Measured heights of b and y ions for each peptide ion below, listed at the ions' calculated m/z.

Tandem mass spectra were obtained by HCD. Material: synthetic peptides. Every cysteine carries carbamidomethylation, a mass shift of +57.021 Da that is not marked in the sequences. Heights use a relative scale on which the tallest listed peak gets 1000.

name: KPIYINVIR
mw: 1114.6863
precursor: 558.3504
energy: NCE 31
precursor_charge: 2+
peaks:
- [175.119, 873, "y1"]
- [226.155, 118, "b2"]
- [288.203, 80, "y2"]
- [339.239, 67, "b3"]
- [387.271, 30, "y3"]
- [389.235, 16, "y6 2+"]
- [471.295, 24, "b8 2+"]
- [494.303, 419, "y8 2+"]
- [501.314, 131, "y4"]
- [614.398, 430, "y5"]
- [615.386, 128, "b5"]
- [729.429, 12, "b6"]
- [777.462, 836, "y6"]
- [828.498, 109, "b7"]
- [890.546, 704, "y7"]
- [941.582, 41, "b8"]
- [987.599, 1000, "y8"]

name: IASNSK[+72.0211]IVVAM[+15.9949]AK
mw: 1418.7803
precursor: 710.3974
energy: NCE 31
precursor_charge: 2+
peaks:
- [147.113, 711, "y1"]
- [185.128, 995, "b2"]
- [218.150, 353, "y2"]
- [272.160, 827, "b3"]
- [365.185, 161, "y3"]
- [436.222, 605, "y4"]
- [443.256, 68, "b8 2+"]
- [473.235, 76, "b5"]
- [474.283, 26, "y8 2+"]
- [517.799, 44, "y9 2+"]
- [535.291, 884, "y5"]
- [574.821, 39, "y10 2+"]
- [618.337, 177, "y11 2+"]
- [634.359, 980, "y6"]
- [673.352, 365, "b6"]
- [747.443, 1000, "y7"]
- [786.436, 43, "b7"]
- [885.504, 15, "b8"]
- [947.559, 286, "y8"]
- [1034.591, 235, "y9"]
- [1055.609, 14, "b10"]
- [1148.634, 68, "y10"]
- [1235.666, 161, "y11"]
- [1306.703, 12, "y12"]

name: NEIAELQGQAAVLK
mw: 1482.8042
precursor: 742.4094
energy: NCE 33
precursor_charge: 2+
peaks:
- [147.113, 34, "y1"]
- [244.093, 664, "b2"]
- [357.177, 1000, "b3"]
- [428.214, 891, "b4"]
- [1056.605, 610, "y10"]
- [1127.642, 396, "y11"]
- [1240.726, 58, "y12"]

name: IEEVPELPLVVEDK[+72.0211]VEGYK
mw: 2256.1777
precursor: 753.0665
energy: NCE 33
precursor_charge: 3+
peaks:
- [147.113, 220, "y1"]
- [243.134, 726, "b2"]
- [310.176, 98, "y2"]
- [367.198, 458, "y3"]
- [372.177, 778, "b3"]
- [398.216, 7, "y6 2+"]
- [455.729, 13, "y7 2+"]
- [471.245, 338, "b4"]
- [496.240, 463, "y4"]
- [568.298, 92, "b5"]
- [569.785, 30, "y9 2+"]
- [595.309, 312, "y5"]
- [697.340, 275, "b6"]
- [724.388, 89, "y12 2+"]
- [780.930, 17, "y13 2+"]
- [795.425, 306, "y6"]
- [810.424, 679, "b7"]
- [893.977, 17, "y15 2+"]
- [907.477, 86, "b8"]
- [910.452, 606, "y7"]
- [943.511, 7, "y16 2+"]
- [1020.561, 199, "b9"]
- [1039.494, 881, "y8"]
- [1119.630, 59, "b10"]
- [1138.563, 1000, "y9"]
- [1218.698, 7, "b11"]
- [1237.631, 457, "y10"]
- [1350.715, 135, "y11"]
- [1447.768, 372, "y12"]
- [1560.852, 24, "y13"]
- [1689.895, 6, "y14"]
- [1786.947, 7, "y15"]

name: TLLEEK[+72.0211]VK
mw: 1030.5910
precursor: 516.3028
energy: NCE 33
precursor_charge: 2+
peaks:
- [147.113, 95, "y1"]
- [215.139, 448, "b2"]
- [246.181, 70, "y2"]
- [328.223, 33, "b3"]
- [409.237, 36, "y6 2+"]
- [446.297, 101, "y3"]
- [575.340, 228, "y4"]
- [704.383, 427, "y5"]
- [817.467, 1000, "y6"]
- [930.551, 36, "y7"]

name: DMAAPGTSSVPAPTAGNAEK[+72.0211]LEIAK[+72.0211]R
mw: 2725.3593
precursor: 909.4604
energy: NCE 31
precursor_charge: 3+
peaks:
- [175.119, 473, "y1"]
- [247.075, 631, "b2"]
- [318.112, 1000, "b3"]
- [375.235, 240, "y2"]
- [401.245, 12, "y6 2+"]
- [446.272, 478, "y3"]
- [501.303, 7, "y7 2+"]
- [543.223, 20, "b6"]
- [559.356, 349, "y4"]
- [565.824, 21, "y8 2+"]
- [658.364, 9, "y10 2+"]
- [688.399, 571, "y5"]
- [722.394, 36, "y12 2+"]
- [731.303, 26, "b8"]
- [801.483, 380, "y6"]
- [818.335, 25, "b9"]
- [821.444, 395, "y14 2+"]
- [856.963, 15, "y15 2+"]
- [905.489, 159, "y16 2+"]
- [917.403, 45, "b10"]
- [955.023, 12, "y17 2+"]
- [963.449, 19, "b20 2+"]
- [998.539, 39, "y18 2+"]
- [1001.599, 236, "y7"]
- [1014.456, 3, "b11"]
- [1042.055, 21, "y19 2+"]
- [1084.512, 3, "b22 2+"]
- [1130.642, 255, "y8"]
- [1169.616, 48, "y22 2+"]
- [1201.679, 91, "y9"]
- [1240.653, 2, "y24 2+"]
- [1283.594, 20, "b14"]
- [1315.722, 31, "y10"]
- [1372.743, 175, "y11"]
- [1443.780, 55, "y12"]
- [1544.828, 15, "y13"]
- [1596.732, 20, "b18"]
- [1641.881, 53, "y14"]
- [1712.918, 12, "y15"]
- [1809.970, 184, "y16"]
- [1909.039, 4, "y17"]

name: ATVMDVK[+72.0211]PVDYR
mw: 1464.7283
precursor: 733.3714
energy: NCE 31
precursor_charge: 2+
peaks:
- [173.092, 181, "b2"]
- [175.119, 110, "y1"]
- [272.160, 229, "b3"]
- [338.182, 778, "y2"]
- [403.201, 24, "b4"]
- [409.210, 1, "b7 2+"]
- [425.227, 49, "y6 2+"]
- [453.209, 80, "y3"]
- [474.761, 19, "y7 2+"]
- [518.228, 124, "b5"]
- [552.278, 19, "y4"]
- [597.795, 15, "y9 2+"]
- [617.296, 35, "b6"]
- [646.316, 1, "b11 2+"]
- [647.329, 3, "y10 2+"]
- [649.330, 1000, "y5"]
- [817.412, 15, "b7"]
- [849.446, 528, "y6"]
- [914.465, 8, "b8"]
- [948.515, 323, "y7"]
- [1063.542, 534, "y8"]
- [1194.582, 442, "y9"]
- [1293.651, 68, "y10"]

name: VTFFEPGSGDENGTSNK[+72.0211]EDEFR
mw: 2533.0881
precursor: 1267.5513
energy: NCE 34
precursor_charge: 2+
peaks:
- [175.119, 675, "y1"]
- [201.123, 315, "b2"]
- [322.187, 532, "y2"]
- [348.192, 509, "b3"]
- [451.230, 771, "y3"]
- [566.257, 260, "y4"]
- [695.299, 413, "y5"]
- [895.416, 278, "y6"]
- [955.904, 1000, "y17 2+"]
- [1009.458, 341, "y7"]
- [1096.491, 753, "y8"]
- [1254.560, 667, "y10"]
- [1368.603, 292, "y11"]
- [1497.645, 525, "y12"]
- [1669.694, 298, "y14"]
- [1910.800, 695, "y17"]

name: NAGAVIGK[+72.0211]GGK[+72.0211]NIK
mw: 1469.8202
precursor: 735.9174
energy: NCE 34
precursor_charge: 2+
peaks:
- [147.113, 42, "y1"]
- [186.087, 400, "b2"]
- [243.109, 450, "b3"]
- [260.197, 24, "y2"]
- [314.146, 697, "b4"]
- [374.240, 98, "y3"]
- [413.214, 245, "b5"]
- [444.761, 16, "y7 2+"]
- [473.272, 15, "y8 2+"]
- [526.298, 36, "b6"]
- [529.814, 24, "y9 2+"]
- [574.356, 47, "y4"]
- [579.348, 4, "y10 2+"]
- [583.320, 6, "b7"]
- [631.377, 93, "y5"]
- [688.399, 402, "y6"]
- [783.436, 14, "b8"]
- [888.515, 157, "y7"]
- [945.536, 1000, "y8"]
- [1058.620, 805, "y9"]
- [1157.689, 299, "y10"]
- [1228.726, 73, "y11"]
- [1285.747, 145, "y12"]